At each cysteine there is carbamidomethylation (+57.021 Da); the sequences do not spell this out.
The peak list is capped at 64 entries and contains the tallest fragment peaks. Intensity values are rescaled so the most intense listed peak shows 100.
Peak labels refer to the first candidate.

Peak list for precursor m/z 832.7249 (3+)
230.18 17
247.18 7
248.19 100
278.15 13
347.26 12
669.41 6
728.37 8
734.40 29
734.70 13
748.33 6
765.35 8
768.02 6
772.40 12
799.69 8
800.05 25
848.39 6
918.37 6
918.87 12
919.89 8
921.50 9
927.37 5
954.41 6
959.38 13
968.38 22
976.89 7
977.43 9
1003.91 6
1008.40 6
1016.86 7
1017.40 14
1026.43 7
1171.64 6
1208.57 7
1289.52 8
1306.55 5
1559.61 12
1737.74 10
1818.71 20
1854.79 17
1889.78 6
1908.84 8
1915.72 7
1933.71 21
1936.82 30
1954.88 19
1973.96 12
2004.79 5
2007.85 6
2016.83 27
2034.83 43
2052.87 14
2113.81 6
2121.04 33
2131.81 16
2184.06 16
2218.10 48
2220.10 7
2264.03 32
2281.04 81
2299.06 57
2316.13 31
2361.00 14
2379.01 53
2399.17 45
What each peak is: 669.41 y6 | 921.50 y8 +HD | 1171.64 y10 +HL | 1973.96 y17 | 2121.04 y18 +F | 2218.10 y19 +P | 278.15 b3-H3PO4
Proposed peptide: T[Phospho]PPFSESEEQLHLHDAGMK[Label:2H(4)]PR[Label:13C(6)]
Certainty: 45%
Next best: TPPFSES[Phospho]EEQLHLHDAGMK[Label:2H(4)]PR[Label:13C(6)], probability 10%; TPPFS[Phospho]ESEEQLHLHDAGMK[Label:2H(4)]PR[Label:13C(6)], probability 5%
Too few site-determining ions to place the modification firmly.
Neutral mass: 2495.153 Da

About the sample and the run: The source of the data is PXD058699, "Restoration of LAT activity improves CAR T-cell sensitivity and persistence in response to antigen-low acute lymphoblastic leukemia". Sample from Homo sapiens. Enzyme: trypsin. Spectra from Q Exactive HF-X. The peak lists were processed by MaxQuant, which moves fragments of known charge to their 1+ m/z.